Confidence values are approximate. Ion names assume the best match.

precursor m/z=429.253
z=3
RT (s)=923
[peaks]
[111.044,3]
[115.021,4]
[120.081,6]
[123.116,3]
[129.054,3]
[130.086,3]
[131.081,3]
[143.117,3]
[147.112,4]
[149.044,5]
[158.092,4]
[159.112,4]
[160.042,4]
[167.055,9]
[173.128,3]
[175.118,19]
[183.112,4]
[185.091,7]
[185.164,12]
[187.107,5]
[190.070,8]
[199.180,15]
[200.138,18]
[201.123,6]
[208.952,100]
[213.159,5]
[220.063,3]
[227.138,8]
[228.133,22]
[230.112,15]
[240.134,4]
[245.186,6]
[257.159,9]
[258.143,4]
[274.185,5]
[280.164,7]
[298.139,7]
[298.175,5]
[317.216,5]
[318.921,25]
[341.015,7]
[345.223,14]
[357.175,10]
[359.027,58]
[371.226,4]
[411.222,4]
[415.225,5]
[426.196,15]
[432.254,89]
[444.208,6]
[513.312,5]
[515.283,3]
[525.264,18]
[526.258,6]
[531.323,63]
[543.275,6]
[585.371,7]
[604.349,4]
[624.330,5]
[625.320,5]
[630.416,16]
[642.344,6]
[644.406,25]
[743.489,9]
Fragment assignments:
y1: 175.118
y2: 274.185
y3: 345.223
y4: 432.254
y5: 531.323
y6: 644.406
b2: 228.133
b3: 357.175
b4: 444.208
b5: 543.275
b6: 642.344
y1-17: 158.092
y2-17: 257.159
y4-17: 415.225
y5-18: 513.312
b4-18: 426.196
b5-18: 525.264
b6-18: 624.330
b6-17: 625.320
a2: 200.138
a5: 515.283
internal SV-28: 159.112
internal VI-28: 185.164
internal SV: 187.107
internal VI: 213.159
internal VSA-18: 240.134
internal VSA: 258.143
internal IVSA: 371.226
Proposed sequence: NLESVVIVSAVR [99%]
Chemical formula: C56H100N16O18
Theoretical neutral mass: 1284.7402 Da
Intensity explained: 50%
Bond coverage: 10 of 11
Organism: Dictyostelium discoideum
Precursor neutral mass: 1284.737 Da
Order not shown by the fragments: N1-L2

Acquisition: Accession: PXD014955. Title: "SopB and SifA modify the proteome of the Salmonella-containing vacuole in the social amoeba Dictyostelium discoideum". The study's record names Dictyostelium discoideum and Salmonella enterica subsp. enterica serovar Typhimurium str. 14028S. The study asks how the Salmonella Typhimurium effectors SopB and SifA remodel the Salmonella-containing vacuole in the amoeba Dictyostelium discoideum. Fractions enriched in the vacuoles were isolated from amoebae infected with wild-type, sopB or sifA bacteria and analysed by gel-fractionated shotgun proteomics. Sample conditions: fraction: gel slice 6. Cleaved with trypsin. Run on Q Exactive, fragmented with HCD.